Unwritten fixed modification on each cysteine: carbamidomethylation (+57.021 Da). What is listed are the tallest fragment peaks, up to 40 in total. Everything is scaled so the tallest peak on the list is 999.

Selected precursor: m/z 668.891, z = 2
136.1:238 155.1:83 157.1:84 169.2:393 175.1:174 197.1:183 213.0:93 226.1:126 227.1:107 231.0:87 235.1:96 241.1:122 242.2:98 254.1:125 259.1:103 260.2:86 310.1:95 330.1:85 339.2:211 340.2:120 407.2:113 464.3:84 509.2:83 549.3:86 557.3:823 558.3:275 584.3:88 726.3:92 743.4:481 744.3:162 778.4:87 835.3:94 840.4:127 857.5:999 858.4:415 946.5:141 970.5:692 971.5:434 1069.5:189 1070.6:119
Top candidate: LGPVLNWPITAR
Probability: 99%
PTMs: none
Chemical formula: C63H101N17O15
Share of listed intensity explained: 66%
Bond coverage: 7 of 11
From protein: ATPase associated with various cellular activities, AAA_5 (Tery_2229, Q112W6)
Protein positions: 139-150
Precursor neutral mass: 1335.767 Da
Assignments:
857.5	y7+
557.3	y5+
970.5	y8+
743.4	y6+
971.5	y8+ isotope
858.4	y7+ isotope
558.3	y5+ isotope
339.2	a4+
1069.5	y9+
175.1	y1+
744.3	y6+ isotope
840.4	y7-NH3+
1070.6	y9+ isotope
726.3	y6-NH3+
584.3	y10++
330.1	y3-NH3+
157.1	y1-H2O+

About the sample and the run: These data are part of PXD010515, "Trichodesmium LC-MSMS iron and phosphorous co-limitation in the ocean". Sample species: Trichodesmium erythraeum IMS101. Experimental condition: strain: IMS101. The enzyme used for digestion was trypsin. Instrument | Orbitrap Fusion. Fragment masses are of low resolution, good to about 0.5 m/z.